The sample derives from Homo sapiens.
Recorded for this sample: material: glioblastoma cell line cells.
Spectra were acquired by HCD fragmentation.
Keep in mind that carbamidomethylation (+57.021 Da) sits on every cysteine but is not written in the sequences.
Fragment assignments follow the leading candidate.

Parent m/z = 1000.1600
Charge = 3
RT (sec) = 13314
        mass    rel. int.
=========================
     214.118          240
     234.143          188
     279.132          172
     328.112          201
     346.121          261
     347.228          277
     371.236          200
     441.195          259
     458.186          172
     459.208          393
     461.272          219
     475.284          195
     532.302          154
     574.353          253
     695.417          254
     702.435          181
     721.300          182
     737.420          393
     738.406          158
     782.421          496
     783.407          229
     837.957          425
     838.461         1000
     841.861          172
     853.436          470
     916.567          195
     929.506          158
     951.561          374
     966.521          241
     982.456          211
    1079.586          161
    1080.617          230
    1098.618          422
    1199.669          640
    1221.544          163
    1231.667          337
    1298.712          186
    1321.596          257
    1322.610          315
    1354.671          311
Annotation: 347.228 -> y3, 461.272 -> internal VTFI, 475.284 -> y4, 574.353 -> y5, 737.420 -> y6, 838.461 -> y7, 841.861 -> b16-17(2+), 951.561 -> y8, 1080.617 -> y9-18, 1098.618 -> y9, 1199.669 -> y10, 1221.544 -> b11-17, 1298.712 -> y11
Best match: QELEQHSVDTASTSDAVTFITYVQSLK at M+1, 0.90
Molecular formula: C130H205N33O48; Calculated mass: 2996.4615 Da; Source protein: Cytoplasmic dynein 1 heavy chain 1 (DYNC1H1, Q14204); Position in protein: 1151-1177; Precursor neutral mass: 2997.458 Da (M+1 peak); Residues whose order the peaks leave open: Q1-A16, S25-K27